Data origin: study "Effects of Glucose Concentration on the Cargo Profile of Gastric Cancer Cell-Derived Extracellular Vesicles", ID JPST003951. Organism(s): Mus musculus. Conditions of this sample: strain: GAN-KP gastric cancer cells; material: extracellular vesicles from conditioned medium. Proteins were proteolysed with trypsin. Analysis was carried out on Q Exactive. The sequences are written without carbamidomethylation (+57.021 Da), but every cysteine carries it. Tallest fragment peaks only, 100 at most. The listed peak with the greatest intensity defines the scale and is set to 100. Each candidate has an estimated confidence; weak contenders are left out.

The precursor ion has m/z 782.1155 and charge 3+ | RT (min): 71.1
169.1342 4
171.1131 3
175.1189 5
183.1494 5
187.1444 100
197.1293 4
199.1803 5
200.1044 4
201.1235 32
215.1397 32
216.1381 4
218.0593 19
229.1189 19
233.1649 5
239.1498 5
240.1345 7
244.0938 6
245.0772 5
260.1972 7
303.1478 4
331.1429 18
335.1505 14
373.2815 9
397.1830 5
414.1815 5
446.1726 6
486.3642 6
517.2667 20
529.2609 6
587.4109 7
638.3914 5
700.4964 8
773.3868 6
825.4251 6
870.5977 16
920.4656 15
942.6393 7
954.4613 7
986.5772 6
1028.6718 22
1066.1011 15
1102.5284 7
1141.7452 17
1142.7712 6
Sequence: TLCGLDESKAQLSAAVLTLLIK - 0.90
Modified residues: only the fixed ones | Error: +7.0 ppm | Matched intensity: 68% | Cleavages seen: 10 of 21 | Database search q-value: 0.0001 | Observed mass: 2343.325 Da | Order not fixed by the main ion series: T1-L2, C3-Q11, S13-A14, I21-K22
Assignments:
mz,ion
187.1444,y3^2
215.1397,b2
201.1235,LS internal
1028.6718,y10
218.0593,CG internal
229.1189,LD internal
331.1429,LCG internal
1141.7452,y11
870.5977,y8
373.2815,y3
700.4964,y6
587.4109,y5
260.1972,y2
446.1726,CGLD internal
529.2609,b10-H2O^2
486.3642,y4
773.3868,b15^2
414.1815,b4-H2O
245.0772,DE internal
200.1044,AQ internal
197.1293,b2-H2O
171.1131,GL internal